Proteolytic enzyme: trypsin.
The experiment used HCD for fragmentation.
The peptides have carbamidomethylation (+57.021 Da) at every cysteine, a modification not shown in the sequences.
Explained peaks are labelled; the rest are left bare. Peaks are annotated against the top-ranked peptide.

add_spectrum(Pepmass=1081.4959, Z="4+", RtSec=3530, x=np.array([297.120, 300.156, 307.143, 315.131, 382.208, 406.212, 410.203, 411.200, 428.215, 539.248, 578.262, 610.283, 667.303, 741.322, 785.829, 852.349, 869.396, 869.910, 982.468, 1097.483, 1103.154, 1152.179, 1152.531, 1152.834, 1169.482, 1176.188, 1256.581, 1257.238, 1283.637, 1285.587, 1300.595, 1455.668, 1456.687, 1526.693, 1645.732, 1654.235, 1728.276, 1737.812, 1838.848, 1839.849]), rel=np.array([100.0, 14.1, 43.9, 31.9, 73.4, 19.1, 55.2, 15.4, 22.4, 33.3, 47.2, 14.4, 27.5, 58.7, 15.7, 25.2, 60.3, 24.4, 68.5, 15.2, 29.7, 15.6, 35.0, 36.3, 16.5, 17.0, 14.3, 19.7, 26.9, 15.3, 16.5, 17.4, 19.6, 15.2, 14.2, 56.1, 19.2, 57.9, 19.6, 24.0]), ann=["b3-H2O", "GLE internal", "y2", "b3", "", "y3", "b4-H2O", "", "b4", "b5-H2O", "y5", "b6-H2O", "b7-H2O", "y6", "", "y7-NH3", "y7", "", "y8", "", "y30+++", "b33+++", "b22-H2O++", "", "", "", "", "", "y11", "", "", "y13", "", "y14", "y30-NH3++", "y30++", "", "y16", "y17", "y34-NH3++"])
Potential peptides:
  EQGLEAGLAFPTGCSLNHCAAHYTPNAGDTTVLQYGDVCK	good
Modified residues: only the fixed ones
Monoisotopic mass: 4321.9467 Da
Precursor error: +1.8 ppm
Measured neutral mass: 4321.954 Da
Order not fixed by the main ion series: E1-G3, E5-F10, P11-Y23, P25-N26, G28-D29, T30-V32, G36-D37, C39-K40